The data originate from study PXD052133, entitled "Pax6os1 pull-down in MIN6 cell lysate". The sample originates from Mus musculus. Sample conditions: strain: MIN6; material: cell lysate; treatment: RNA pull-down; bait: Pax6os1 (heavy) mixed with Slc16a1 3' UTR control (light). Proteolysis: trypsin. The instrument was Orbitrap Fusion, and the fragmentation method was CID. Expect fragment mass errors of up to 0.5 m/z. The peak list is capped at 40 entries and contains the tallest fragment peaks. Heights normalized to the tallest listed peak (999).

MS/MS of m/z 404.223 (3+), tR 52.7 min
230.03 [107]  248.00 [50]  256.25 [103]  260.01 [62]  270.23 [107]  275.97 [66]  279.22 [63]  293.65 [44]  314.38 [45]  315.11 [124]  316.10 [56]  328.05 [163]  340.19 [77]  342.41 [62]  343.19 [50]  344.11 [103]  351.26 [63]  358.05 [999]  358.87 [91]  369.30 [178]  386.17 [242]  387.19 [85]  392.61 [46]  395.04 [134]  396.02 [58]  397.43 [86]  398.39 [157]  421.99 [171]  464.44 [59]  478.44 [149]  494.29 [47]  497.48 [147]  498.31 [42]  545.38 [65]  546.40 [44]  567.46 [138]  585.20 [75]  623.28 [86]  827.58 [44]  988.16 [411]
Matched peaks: 256.25 = y2, 369.30 = y3, 497.48 = y4, 494.29 = y8^2, 585.20 = b5, 358.05 = b6^2, 421.99 = b7^2, 478.44 = b8^2, 351.26 = y3-H2O, 398.39 = prec-H2O^3, 498.31 = y4+i
Shortlist:
#1 SK(+8.01)DVFEQLAR(+10.01) | 99%
Mods: a heavy SILAC label on K2 and a heavy SILAC label on R10
Chemical formula: C40[13C]12H85N9[15N]6O17
Monoisotopic mass: 1209.6473 Da
Intensity explained: 43%
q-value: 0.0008
From protein: DNA replication licensing factor MCM3 (Mcm3, P25206)
Location: 292-301
Precursor neutral mass: 1209.647 Da